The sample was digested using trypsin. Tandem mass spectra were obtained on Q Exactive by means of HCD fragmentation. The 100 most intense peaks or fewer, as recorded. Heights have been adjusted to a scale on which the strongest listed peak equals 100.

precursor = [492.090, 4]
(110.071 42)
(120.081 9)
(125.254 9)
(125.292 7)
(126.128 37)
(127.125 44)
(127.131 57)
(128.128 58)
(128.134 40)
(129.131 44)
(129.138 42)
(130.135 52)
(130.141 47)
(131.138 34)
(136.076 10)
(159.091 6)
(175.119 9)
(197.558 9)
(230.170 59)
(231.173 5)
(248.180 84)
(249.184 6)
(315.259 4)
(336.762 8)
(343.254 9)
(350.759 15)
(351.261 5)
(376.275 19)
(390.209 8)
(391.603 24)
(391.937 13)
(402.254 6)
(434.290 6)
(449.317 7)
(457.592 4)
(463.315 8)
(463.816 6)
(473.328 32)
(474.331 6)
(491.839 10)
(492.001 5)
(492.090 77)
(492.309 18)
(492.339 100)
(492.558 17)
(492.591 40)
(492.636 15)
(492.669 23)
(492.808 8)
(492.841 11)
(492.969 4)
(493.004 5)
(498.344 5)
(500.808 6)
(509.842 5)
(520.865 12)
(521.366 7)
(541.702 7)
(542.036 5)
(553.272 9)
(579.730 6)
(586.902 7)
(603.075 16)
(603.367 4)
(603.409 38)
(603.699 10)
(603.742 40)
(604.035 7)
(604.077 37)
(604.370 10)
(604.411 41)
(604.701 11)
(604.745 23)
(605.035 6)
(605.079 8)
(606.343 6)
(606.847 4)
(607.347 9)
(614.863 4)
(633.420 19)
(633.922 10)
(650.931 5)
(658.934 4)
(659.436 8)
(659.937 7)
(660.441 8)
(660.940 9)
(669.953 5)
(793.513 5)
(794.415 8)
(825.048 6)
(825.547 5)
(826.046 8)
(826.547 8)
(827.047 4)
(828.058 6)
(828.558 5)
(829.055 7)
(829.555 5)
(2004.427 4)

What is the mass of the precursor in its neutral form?
It is 1964.331 Da, since (m/z − 1.00728) × 4 gives that value.

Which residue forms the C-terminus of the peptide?
Lysine (K).

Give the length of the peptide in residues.
Residue count: 10.

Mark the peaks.
y1 (376.275); y2 (473.328); y5^2+ (520.865); y8^2+ (633.420); y9^3+ (541.702); b1 (343.254); b2^2+ (350.759); b5^2+ (463.315); b8^3+ (498.344); a1 (315.259); parent^4+ (492.090); cleaved tag (230.170); tag reporter (126.128); tag reporter (127.125); tag reporter (127.131); tag reporter (128.128); tag reporter (128.134); tag reporter (129.131); tag reporter (129.138); tag reporter (130.135); tag reporter (130.141); tag reporter (131.138); cleaved tag 13C (231.173); b2^2+ 13C (351.261); b5^2+ 13C (463.816); y2 13C (474.331); parent^4+ 13C (492.339); parent^4+ 13C2 (492.591); y5^2+ 13C (521.366); y9^3+ 13C (542.036); y8^2+ 13C (633.922)

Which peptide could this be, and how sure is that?
[TMT6plex]-LK[TMT6plex]PGAPLK[TMT6plex]PK[TMT6plex] (prob. 0.99)

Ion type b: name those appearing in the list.
b1, b2, b5 and b8.

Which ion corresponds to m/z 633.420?
The ion y8^2+ accounts for m/z 633.420: the last 8 residues (PGAPLKPK), charge 2+.